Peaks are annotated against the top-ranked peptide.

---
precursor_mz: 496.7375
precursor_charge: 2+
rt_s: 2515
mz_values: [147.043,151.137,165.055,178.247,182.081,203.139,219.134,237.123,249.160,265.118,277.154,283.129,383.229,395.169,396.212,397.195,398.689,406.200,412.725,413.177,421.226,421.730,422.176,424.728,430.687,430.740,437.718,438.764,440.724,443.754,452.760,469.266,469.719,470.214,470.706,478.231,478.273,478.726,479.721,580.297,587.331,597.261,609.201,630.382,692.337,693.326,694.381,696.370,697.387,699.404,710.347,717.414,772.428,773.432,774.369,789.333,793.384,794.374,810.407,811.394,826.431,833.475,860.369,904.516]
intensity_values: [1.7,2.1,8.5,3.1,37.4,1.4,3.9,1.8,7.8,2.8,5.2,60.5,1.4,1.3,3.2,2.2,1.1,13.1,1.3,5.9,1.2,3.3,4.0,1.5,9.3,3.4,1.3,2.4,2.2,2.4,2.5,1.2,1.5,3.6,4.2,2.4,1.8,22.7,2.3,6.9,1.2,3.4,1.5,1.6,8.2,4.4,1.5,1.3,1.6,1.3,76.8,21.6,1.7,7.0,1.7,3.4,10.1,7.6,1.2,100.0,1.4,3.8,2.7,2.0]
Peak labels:
182.081,y1
283.129,y2
396.212,y3
580.297,y5
413.177,b4
597.261,b6
710.347,b7
811.394,b8
406.200,b8++
265.118,y2-H2O
395.169,b4-H2O
692.337,b7-H2O
793.384,b8-H2O
397.195,b8-H2O++
Possible identities:
1. SHSTPSLTY: 85%
2. something unlisted: 15%
Modified residues: none
Measured neutral mass: 991.460 Da
Order taken from the database: S1-T4, P5-S6

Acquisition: Material from Homo sapiens was analysed. Sample conditions: material: CD34-enriched hematopoietic progenitor cells from mobilized blood; clinical group: benign (no hematological malignancy); extract: HLA class I peptides (W6/32 immunoaffinity); method: nano-LC-MS/MS, Orbitrap Fusion Lumos, CID, positive. Enzyme: none (no digestion step). Fragmentation: CID.